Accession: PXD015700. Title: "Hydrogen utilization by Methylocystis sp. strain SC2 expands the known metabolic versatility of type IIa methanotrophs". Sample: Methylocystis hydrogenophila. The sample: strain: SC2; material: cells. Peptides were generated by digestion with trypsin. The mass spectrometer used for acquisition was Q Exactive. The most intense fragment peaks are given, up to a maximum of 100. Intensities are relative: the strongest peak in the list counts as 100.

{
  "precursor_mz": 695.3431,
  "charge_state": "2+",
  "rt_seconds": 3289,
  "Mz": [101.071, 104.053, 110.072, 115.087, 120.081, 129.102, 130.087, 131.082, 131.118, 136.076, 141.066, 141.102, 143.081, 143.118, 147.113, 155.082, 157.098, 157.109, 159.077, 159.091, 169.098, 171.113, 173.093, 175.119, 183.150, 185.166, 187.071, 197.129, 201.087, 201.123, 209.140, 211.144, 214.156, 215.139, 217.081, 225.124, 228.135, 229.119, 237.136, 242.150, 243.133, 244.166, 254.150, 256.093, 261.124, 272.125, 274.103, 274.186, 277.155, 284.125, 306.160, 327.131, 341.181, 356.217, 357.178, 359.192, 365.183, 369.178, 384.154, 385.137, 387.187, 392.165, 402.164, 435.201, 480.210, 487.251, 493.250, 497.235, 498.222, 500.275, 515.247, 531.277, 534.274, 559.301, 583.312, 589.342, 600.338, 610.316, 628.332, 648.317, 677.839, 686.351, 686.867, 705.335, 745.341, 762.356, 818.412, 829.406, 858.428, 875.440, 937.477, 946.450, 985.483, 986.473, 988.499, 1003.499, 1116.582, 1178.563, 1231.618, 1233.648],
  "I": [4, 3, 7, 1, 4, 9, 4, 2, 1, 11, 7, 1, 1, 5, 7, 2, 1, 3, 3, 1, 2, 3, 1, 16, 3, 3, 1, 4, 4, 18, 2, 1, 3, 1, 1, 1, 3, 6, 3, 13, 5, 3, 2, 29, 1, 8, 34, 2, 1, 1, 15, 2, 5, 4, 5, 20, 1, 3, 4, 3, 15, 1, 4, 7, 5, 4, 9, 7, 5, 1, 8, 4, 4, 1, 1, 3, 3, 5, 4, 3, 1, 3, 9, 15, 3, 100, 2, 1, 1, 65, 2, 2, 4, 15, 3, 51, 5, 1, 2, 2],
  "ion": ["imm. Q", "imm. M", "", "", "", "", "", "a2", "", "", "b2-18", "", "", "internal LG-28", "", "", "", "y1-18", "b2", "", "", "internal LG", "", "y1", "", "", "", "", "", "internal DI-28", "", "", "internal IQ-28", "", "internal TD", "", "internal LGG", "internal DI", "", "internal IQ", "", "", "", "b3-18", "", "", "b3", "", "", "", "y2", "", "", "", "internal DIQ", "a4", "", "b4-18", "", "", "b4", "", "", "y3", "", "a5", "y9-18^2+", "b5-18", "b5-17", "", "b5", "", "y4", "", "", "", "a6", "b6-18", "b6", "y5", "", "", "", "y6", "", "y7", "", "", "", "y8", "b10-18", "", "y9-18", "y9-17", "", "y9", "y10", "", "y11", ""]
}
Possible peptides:
1) GTDIQLGGNVEMR (0.99)
Mods: none; Elemental formula: C56H96N18O21S; Theoretical neutral mass: 1388.6718 Da; Precursor error: -0.1 ppm; Share of listed intensity explained: 76%; Bond coverage: 11 of 12; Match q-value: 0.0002; Order taken from the database: G1-T2